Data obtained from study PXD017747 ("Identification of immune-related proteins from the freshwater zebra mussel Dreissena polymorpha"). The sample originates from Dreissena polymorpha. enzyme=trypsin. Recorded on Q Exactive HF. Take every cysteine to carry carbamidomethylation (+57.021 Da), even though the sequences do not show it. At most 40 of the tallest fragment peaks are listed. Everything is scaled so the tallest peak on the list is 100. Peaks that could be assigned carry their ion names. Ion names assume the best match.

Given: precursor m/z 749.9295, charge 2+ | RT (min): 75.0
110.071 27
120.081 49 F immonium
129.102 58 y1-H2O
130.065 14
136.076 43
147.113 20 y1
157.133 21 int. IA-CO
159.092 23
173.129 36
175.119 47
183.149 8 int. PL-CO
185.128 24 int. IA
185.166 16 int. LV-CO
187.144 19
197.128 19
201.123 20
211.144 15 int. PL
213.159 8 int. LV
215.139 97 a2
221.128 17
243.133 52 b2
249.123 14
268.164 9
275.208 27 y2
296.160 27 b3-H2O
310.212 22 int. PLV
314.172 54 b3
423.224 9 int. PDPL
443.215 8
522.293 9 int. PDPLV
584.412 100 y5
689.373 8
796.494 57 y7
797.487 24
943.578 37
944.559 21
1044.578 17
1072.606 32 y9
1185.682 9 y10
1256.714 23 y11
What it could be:
* EIALEFPDPLVKK (prob. 0.99)
Calculated mass: 1497.8443 Da
Precursor mass error: +0.1 ppm
Bond coverage: 7 of 12
Source protein: Sema domain-containing protein (DPMN_105722, A0A9D4K3P0)
Position in protein: 113-125
Precursor neutral mass: 1497.844 Da